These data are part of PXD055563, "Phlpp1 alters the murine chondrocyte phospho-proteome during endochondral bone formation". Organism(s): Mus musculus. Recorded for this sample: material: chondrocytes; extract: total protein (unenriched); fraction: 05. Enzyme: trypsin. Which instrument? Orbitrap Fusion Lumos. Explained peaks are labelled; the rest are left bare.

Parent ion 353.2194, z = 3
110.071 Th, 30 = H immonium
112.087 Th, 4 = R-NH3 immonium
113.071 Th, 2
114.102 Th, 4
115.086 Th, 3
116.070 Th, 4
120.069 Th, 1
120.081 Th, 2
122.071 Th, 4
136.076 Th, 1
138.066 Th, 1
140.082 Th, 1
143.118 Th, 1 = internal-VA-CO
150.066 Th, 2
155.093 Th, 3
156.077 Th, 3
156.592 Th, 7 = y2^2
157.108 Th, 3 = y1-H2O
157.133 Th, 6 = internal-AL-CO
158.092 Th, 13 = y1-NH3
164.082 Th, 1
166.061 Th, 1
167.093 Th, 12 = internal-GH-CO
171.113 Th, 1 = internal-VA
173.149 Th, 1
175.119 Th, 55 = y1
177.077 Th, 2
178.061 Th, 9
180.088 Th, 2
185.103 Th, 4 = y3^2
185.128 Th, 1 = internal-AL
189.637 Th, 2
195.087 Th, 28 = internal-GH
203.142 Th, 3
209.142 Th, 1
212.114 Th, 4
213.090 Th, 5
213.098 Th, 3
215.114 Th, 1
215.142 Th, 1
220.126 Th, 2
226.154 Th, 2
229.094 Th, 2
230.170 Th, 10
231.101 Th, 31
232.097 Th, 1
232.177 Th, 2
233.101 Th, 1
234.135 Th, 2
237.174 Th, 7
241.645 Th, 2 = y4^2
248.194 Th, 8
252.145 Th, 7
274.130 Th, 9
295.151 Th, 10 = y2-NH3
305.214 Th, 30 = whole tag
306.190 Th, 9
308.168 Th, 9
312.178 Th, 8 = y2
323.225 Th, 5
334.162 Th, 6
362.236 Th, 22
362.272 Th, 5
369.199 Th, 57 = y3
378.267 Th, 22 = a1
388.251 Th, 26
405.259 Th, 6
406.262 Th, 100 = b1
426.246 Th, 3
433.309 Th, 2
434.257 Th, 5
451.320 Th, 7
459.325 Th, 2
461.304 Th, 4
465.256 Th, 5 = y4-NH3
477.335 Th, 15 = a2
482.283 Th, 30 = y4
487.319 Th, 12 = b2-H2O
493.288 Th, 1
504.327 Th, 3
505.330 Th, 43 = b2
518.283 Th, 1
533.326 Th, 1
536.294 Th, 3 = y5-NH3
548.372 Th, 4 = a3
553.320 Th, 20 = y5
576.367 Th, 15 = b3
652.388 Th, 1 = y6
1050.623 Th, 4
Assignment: (tmtpro)-TVALGHR
Match confidence: secure
Modifications: a TMTpro tag on the N-terminus
Bond coverage: 6 of 6
Protein: 26S proteasome non-ATPase regulatory subunit 6 (Psmd6, Q99JI4)
Protein's organism: Mus musculus
Neutral mass: 1056.636 Da